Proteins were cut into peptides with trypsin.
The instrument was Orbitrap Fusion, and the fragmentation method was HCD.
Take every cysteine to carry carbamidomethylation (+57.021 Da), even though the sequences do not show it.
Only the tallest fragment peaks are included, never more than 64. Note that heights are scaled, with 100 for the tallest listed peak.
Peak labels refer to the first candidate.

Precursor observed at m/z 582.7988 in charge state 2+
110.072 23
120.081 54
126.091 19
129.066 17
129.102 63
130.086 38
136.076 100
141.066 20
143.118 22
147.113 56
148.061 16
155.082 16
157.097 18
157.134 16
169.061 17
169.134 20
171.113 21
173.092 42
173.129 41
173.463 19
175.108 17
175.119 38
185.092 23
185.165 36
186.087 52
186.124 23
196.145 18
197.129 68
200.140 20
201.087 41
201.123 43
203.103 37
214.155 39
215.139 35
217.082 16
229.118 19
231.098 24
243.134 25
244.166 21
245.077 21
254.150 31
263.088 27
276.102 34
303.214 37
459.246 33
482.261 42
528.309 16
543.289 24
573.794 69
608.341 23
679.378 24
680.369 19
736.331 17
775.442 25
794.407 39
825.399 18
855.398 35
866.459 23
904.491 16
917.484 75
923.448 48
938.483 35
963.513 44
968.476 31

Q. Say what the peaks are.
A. {"129.102": "y1-H2O", "130.086": "y1-NH3", "136.076": "imm(Y)", "147.113": "y1", "214.155": "a2", "573.794": "p-H2O++", "608.341": "y5", "679.378": "y6", "794.407": "y7", "923.448": "y8"}

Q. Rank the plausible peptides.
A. QIEDAYNALK 98%

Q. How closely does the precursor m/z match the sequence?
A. The mass error is +0.7 ppm, as the calculated m/z is 582.7984.

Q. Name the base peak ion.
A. The identity of the m/z 136.076 peak is imm(Y): the immonium ion of tyrosine.